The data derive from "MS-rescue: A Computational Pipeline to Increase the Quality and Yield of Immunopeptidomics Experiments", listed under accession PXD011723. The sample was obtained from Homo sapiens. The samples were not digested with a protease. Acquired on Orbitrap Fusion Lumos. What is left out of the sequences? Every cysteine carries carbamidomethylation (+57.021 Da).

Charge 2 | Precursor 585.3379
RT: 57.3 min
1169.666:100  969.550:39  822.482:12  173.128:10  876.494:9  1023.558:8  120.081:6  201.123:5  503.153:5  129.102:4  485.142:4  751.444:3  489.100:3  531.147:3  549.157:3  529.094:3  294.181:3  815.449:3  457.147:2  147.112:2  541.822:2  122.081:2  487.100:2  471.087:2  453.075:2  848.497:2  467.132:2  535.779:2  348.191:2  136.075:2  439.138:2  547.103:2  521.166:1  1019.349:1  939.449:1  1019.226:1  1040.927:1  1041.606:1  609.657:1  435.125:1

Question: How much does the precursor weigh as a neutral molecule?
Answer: Neutral mass = 2 × (m/z − 1.00728) = 1168.661 Da.

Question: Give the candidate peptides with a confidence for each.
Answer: SLFASRTLFK - very strong, 99%

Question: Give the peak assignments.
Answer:
y1: 147.112
y2: 294.181
y6: 751.444
y7: 822.482
y8: 969.550
y9^2: 541.822
b2: 201.123
b3: 348.191
b8: 876.494
b9: 1023.558
y1-18: 129.102
a2: 173.128
a8: 848.497
parent: 1169.666
imm. F: 120.081

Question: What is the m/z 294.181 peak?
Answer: That peak, m/z 294.181, is y2: the last 2 residues (FK), charge 1+.

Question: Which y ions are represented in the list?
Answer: y1, y2, y6, y7, y8 and y9.

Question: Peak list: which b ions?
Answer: b2, b3, b8 and b9.

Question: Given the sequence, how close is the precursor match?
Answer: The theoretical value, m/z 585.3375, yields a relative error of +0.7 ppm.